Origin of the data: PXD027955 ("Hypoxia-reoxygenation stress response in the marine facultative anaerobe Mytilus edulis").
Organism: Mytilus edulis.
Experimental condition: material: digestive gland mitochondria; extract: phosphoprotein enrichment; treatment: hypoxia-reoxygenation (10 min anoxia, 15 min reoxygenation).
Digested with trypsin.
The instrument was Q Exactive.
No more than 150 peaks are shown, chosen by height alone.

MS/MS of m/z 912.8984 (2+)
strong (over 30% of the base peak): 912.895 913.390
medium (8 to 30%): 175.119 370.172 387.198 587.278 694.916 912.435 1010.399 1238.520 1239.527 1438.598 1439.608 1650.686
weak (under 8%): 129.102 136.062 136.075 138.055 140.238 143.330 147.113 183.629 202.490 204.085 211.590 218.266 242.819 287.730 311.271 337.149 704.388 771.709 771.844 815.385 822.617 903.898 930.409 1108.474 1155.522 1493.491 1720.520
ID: YSTEEREDLDAEPDR
Reliability: high, 90%
Calculated mass: 1823.7810 Da; Precursor error: +0.7 ppm; Source protein: Sodium/glucose cotransporter 4 (MEDL_7989, A0A8S3QBX6); Order not fixed by the main ion series: Y1-E7, L9-D10, A11-E12, P13-D14
Assigned peaks: 175.119 -> y1, 387.198 -> y3, 587.278 -> y5, 815.385 -> y7, 930.409 -> y8, 1010.399 -> b8, 1238.520 -> b10, 1438.598 -> b12, 1650.686 -> b14, 370.172 -> y3-NH3, 903.898 -> precursor-H2O++, 912.895 -> precursor++, 136.075 -> immonium Y, 913.390 -> precursor++ iso1, 1239.527 -> b10 iso1, 1439.608 -> b12 iso1